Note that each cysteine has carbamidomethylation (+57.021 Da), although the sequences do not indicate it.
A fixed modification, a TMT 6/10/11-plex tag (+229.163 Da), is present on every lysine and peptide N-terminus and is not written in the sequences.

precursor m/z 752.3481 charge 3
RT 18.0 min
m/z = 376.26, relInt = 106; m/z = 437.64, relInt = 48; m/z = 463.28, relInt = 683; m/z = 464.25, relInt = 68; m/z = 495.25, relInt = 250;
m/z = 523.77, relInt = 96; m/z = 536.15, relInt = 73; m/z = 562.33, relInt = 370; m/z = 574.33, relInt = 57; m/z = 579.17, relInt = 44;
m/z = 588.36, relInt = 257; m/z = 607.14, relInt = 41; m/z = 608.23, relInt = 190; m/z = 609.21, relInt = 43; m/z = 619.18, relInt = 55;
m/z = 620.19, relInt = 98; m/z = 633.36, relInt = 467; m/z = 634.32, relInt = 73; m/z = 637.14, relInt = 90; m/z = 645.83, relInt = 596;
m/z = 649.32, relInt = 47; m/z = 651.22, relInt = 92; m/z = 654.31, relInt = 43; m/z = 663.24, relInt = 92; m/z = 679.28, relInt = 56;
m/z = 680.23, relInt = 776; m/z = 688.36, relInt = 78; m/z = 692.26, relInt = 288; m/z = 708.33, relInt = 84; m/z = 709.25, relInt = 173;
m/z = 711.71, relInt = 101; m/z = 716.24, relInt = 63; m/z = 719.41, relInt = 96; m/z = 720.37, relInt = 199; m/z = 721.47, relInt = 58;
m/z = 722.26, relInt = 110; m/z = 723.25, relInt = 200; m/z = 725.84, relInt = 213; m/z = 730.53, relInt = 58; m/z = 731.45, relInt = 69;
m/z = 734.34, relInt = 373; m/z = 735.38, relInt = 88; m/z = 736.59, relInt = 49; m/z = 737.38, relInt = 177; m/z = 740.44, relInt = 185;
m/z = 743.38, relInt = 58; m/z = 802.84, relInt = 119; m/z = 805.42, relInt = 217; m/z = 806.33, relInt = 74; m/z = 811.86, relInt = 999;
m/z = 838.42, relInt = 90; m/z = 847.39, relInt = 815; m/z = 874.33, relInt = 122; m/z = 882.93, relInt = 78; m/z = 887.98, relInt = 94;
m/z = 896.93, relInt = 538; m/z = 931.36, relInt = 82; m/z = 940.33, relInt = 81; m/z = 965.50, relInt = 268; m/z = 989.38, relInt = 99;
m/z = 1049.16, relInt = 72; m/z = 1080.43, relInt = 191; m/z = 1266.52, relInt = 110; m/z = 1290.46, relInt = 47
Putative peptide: EYSQHN[Deamidated]GEDCGDAVSK
Certainty: high
Mods: deamidation on N6
Calculated mass: 2254.0214 Da
Error: +0.5 ppm
Matched intensity: 66%
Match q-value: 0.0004
Assignments: [(376.26, "y1"), (437.64, "b5++"), (463.28, "y2"), (464.25, "y2 isotope"), (495.25, "b6++"), (523.77, "b7++"), (562.33, "y3"), (588.36, "b8++"), (633.36, "y4"), (634.32, "y4 isotope"), (645.83, "b9++"), (719.41, "b4-H2O"), (720.37, "b4-NH3"), (721.47, "b4-NH3 isotope"), (725.84, "b10++"), (731.45, "y5-NH3"), (737.38, "b4"), (802.84, "b12-H2O++"), (805.42, "y6"), (806.33, "y6 isotope"), (811.86, "b12++"), (838.42, "b13-H2O++"), (847.39, "b13++"), (874.33, "b5"), (887.98, "b14-H2O++"), (896.93, "b14++"), (931.36, "b15-H2O++"), (965.50, "y7"), (989.38, "b6"), (1080.43, "y8"), (1266.52, "y10"), (1290.46, "b9")]

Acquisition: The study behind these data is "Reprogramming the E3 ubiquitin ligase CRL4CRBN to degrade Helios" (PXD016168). The analysed material came from Homo sapiens. Recorded for this sample: run type: fraction series; strain: Jurkat; material: cells; health: T-cell acute lymphoblastic leukemia cell line; time: 4 hours; tmt channels: vehicle (DMSO) x3, ALV1 1 µM, ALV2 1 µM; fraction: 5. Proteins were subjected to digestion with trypsin. Mass spectrometer Orbitrap Fusion Lumos, fragmentation CID. Fragments were measured at unit resolution, so match them within 0.5 m/z.